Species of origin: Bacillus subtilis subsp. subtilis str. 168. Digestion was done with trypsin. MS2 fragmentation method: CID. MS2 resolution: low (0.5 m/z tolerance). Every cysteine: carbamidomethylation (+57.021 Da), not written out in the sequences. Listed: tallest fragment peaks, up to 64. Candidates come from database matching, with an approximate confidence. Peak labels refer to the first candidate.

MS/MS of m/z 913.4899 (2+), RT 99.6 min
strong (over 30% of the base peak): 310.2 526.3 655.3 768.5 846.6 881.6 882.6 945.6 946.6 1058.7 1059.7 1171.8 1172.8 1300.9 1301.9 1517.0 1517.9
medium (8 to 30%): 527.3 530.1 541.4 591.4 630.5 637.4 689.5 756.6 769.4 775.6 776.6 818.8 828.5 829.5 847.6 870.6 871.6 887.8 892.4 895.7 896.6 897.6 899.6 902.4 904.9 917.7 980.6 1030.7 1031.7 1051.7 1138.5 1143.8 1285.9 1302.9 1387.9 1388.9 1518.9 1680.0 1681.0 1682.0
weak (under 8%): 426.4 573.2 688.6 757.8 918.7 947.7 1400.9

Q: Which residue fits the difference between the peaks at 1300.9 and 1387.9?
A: The peaks are 87.0 apart, matching serine (S) with residue mass 87.0.

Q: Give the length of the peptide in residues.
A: 16 residues.

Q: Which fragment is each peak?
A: y2 +YK (310.2) | y4 +SE (526.3) | y5 +E (655.3) | y6 +L (768.5) | y7 +L (881.6) | y8 +V (980.6) | y9 +A (1051.7) | y11 +FS (1285.9) | y12 +D (1400.9) | b4 (426.4) | b5 +D (541.4) | b6 +F (688.6) | b7 +S (775.6) | b8 +A (846.6) | b9 +V (945.6) | b10 +L (1058.7) | b10++ (530.1) | b11 +L (1171.8) | b12 +E (1300.9) | b13 +S (1387.9) | b14 +E (1517.0) | b15 +Y (1680.0) | y5-H2O (637.4) | a10 (1030.7) | a11 (1143.8) | b8-H2O or y14++ (828.5) | y4 iso1 (527.3) | b7 iso1 (776.6) | y7 iso1 (882.6) | b9 iso1 (946.6) | b10 iso1 (1059.7) | b11 iso1 (1172.8) | b12 iso1 (1301.9) | b13 iso1 (1388.9) | b14 iso1 (1517.9) | b15 iso1 (1681.0)

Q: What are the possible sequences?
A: AVVRDFSAVLLESEYK (0.99)

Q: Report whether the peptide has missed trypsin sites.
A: 1, C-terminal to R4.

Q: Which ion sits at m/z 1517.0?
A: m/z 1517.0 is due to b14, that is, the first 14 residues (AVVRDFSAVLLESE), charge 1+.

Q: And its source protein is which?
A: Immunity protein WapI (wapI, Q07836), residues 39 to 54.